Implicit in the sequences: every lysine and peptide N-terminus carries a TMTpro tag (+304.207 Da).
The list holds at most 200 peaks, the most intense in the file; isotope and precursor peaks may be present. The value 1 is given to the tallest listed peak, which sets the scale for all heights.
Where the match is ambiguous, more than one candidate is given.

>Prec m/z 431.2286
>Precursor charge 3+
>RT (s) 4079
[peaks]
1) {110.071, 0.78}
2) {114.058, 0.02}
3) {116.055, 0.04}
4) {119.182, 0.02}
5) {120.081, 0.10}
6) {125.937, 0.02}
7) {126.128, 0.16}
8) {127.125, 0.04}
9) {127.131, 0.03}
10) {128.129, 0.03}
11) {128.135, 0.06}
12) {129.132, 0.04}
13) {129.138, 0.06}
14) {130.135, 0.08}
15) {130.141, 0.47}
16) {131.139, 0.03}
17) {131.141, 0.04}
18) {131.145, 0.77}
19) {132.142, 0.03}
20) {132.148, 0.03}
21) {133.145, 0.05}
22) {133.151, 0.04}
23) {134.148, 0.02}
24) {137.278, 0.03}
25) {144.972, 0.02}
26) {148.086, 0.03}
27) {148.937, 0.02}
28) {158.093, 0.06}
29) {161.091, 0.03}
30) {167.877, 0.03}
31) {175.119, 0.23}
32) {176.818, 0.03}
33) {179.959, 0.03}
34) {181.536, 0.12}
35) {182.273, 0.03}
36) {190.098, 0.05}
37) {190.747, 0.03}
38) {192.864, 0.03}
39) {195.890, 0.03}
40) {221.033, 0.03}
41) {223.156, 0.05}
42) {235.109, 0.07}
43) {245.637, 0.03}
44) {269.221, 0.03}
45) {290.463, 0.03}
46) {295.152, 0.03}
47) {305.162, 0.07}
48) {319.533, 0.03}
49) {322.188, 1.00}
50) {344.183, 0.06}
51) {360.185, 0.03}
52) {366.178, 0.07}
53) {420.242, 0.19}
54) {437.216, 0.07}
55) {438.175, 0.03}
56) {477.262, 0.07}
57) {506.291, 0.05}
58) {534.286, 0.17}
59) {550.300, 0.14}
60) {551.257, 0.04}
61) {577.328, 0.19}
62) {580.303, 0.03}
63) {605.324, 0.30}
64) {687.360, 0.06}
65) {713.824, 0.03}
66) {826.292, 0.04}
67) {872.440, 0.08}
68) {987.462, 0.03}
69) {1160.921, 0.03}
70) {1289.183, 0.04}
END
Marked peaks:
mz,ion
175.119,y1 +R
322.188,y2 +F
437.216,y3 +D
550.300,y4 +L
687.360,y5 +H
344.183,y5 2+
872.440,y8 +GGA
420.242,b1 +N(deam)
477.262,b2 +G
534.286,b3 +G
605.324,b4 +A
158.093,y1-NH3
305.162,y2-NH3
506.291,a3
577.328,a4
366.178,internal HLD
110.071,Imm-H
120.081,Imm-F
126.128,reporter ion
127.125,reporter ion
127.131,reporter ion
128.129,reporter ion
128.135,reporter ion
129.132,reporter ion
129.138,reporter ion
130.135,reporter ion
130.141,reporter ion
131.139,reporter ion
131.141,reporter ion
131.145,reporter ion
132.142,reporter ion
132.148,reporter ion
133.145,reporter ion
133.151,reporter ion
134.148,reporter ion
Putative peptide: N(deam)GGAHLDFR
Estimated probability: 99%
Alternative assignments: none close
Mods: deamidation on N1
Molecular formula: C50[13C]7H87N15[15N]2O17
Monoisotopic mass: 1290.6641 Da
Share of listed intensity explained: 82%
Bonds covered: 8 of 8
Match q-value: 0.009

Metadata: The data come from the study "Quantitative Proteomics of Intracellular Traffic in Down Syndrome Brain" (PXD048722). Species of origin: Mus musculus. Proteins were subjected to digestion with trypsin. Source instrument: Orbitrap Fusion.